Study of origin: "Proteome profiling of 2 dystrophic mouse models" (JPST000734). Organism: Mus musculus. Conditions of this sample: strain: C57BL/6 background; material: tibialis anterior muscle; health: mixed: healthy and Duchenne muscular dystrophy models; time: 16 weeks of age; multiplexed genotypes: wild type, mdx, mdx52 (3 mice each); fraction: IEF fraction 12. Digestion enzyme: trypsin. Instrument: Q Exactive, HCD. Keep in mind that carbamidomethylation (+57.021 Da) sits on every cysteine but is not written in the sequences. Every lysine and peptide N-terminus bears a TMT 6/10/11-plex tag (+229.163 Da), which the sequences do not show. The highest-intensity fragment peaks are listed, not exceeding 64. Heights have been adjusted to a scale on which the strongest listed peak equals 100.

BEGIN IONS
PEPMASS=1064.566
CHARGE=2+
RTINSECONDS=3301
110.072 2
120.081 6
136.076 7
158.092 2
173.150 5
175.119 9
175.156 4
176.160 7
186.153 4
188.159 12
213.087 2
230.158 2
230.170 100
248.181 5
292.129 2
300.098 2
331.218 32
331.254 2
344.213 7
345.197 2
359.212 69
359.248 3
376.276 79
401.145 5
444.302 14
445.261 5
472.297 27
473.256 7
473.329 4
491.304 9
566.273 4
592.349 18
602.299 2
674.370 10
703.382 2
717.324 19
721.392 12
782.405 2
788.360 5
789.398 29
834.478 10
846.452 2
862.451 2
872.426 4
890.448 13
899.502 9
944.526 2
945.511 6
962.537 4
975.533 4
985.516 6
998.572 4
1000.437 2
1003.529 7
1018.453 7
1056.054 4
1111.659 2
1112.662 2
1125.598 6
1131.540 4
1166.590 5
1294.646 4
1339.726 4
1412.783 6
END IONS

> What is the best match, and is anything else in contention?
ELW[+15.9949]DTLYQLETDK (90%)

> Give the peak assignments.
y1	376.276
y2	491.304
y3	592.349
y4	721.392
y5	834.478
y6	962.537
y7	1125.598
y9	1339.726
b1	359.212
b2	472.297
b3	674.370
b4	789.398
b5	890.448
b6	1003.529
b7	1166.590
b8	1294.646
y1-NH3	359.248
y4-H2O	703.382
y6-H2O	944.526
y6-NH3	945.511
y6-NH3++	473.256
b5-H2O	872.426
b6-H2O	985.516
a1	331.218
a2	444.302
a5	862.451
a6	975.533
precursor-NH3++	1056.054
int. YQ	292.129
immonium Y	136.076
whole tag	230.170